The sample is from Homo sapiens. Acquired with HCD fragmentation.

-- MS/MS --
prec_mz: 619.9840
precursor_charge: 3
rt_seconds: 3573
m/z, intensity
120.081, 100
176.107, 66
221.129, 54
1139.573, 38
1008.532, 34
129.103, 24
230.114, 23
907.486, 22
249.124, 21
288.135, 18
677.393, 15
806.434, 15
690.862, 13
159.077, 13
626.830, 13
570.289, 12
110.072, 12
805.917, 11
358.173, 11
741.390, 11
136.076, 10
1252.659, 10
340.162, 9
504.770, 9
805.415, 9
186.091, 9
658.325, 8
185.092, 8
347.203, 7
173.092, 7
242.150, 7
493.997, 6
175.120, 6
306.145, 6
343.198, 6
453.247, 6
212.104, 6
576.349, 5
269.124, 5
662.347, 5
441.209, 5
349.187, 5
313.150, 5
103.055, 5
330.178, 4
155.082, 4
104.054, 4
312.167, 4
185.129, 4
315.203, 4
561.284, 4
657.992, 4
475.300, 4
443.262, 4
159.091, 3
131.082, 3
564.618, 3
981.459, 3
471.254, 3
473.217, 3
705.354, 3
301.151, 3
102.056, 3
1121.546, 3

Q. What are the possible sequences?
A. FTGATGAIMTTETTKTAR (confidence 0.99)

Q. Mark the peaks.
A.
175.120,y1
347.203,y3
475.300,y4
576.349,y5
677.393,y6
806.434,y7
907.486,y8
1008.532,y9
504.770,y9^2
1139.573,y10
570.289,y10^2
1252.659,y11
626.830,y11^2
662.347,y12^2
690.862,y13^2
741.390,y14^2
805.415,y16^2
249.124,b2
306.145,b3
330.178,y3-17
561.284,y10-18^2
288.135,b3-18
221.129,a2
131.082,int TG-28
155.082,int AT-18
159.077,int TG
173.092,int AT
185.129,int AI
212.104,int TGA-18
230.114,int TGA
242.150,int GAI
301.151,int ATGA
343.198,int TGAI
102.056,imm. E
104.054,imm. M
120.081,imm. F
805.917,y16^2 13C

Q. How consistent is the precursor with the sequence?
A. Calculated m/z: 619.9840; error: 0.0 ppm.

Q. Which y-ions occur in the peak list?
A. y1, y3, y4, y5, y6, y7, y8, y9, y10, y11, y12, y13, y14 and y16.

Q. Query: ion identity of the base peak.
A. The m/z 120.081 peak is imm. F, meaning the immonium ion of phenylalanine.